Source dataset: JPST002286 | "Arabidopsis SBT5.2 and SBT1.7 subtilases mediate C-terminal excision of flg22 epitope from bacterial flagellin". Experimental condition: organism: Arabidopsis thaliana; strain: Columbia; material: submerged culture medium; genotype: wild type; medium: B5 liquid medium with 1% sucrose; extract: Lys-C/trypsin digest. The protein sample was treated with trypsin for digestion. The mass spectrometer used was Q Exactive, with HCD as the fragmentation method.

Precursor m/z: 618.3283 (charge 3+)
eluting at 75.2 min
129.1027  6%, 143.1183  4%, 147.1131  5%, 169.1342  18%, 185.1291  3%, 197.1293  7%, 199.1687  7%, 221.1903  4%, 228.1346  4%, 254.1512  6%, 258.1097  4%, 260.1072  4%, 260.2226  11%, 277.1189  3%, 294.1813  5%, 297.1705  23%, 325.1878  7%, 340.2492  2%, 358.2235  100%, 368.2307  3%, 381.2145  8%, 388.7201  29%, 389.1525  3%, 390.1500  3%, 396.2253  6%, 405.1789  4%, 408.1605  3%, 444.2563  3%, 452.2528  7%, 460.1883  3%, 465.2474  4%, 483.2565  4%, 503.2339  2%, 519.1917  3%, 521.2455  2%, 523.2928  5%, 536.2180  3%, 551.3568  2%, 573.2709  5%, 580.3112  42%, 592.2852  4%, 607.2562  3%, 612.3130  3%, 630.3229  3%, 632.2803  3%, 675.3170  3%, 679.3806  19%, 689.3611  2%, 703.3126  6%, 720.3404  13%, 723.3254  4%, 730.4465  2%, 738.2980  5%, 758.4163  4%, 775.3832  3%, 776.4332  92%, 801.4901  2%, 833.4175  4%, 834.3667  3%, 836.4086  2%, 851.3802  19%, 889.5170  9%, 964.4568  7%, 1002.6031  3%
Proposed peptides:
1) LAMQEFMILPVGAASFK [0.99]
Modified residues: none
Calculated monoisotopic mass: 1851.9627 Da
Precursor mass error: +0.2 ppm
Explained intensity: 62%
Cleavages seen: 13 of 16
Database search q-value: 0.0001
Observed mass: 1851.963 Da
Order not fixed by the main ion series: L1-A2, M3-E5
Fragment matches: 129.1027 is y1-H2O, 147.1131 is y1, 169.1342 is int. PV-CO, 185.1291 is b2, 197.1293 is int. PV, 228.1346 is int. VGA, 254.1512 is int. PVG, 258.1097 is int. QE, 260.1072 is int. MQ, 277.1189 is int. EF, 294.1813 is y2, 325.1878 is int. PVGA, 381.2145 is y3, 388.7201 is y8 2+, 389.1525 is int. MQE, 390.1500 is int. EFM-H2O, 396.2253 is int. PVGAA, 405.1789 is int. QEF, 408.1605 is int. EFM, 452.2528 is y4, 460.1883 is int. AMQE, 483.2565 is int. PVGAAS, 521.2455 is int. EFMI, 523.2928 is y5, 536.2180 is int. MQEF, 573.2709 is b5, 580.3112 is y6, 679.3806 is y7, 703.3126 is b6-NH3, 720.3404 is b6, 758.4163 is y8-H2O, 776.4332 is y8, 851.3802 is b7, 889.5170 is y9, 1002.6031 is y10